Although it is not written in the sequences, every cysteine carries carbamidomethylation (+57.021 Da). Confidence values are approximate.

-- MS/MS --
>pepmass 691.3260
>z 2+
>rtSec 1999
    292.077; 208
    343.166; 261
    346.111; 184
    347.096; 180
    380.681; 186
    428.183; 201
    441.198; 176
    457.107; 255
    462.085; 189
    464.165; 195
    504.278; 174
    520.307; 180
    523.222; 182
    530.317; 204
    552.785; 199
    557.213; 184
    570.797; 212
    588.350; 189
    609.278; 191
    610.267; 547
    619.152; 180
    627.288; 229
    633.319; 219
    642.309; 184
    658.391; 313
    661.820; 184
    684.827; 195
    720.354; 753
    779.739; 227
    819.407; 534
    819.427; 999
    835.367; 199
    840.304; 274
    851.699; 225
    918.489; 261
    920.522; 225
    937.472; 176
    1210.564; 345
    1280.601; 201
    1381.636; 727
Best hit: TAMCVVSEELSR
Reliability: 99%
Modifications: only the fixed ones
Elemental formula: C55H96N16O21S2
Protein: Acyl-CoA dehydrogenase (CCNA_03184, A0A0H3CAZ0)
Stretches of unproven order: A2-C4, E9-R12
What each peak is:
819.427 y7
720.354 y6
918.489 y8
633.319 y5
1280.601 y11
464.165 b4
504.278 y4

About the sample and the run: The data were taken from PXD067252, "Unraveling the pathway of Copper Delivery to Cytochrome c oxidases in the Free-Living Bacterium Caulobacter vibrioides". Organism: Caulobacter vibrioides NA1000. Sample conditions: strain: NA1000; material: whole cells. The enzyme used for digestion was trypsin. The instrument used was timsTOF Pro.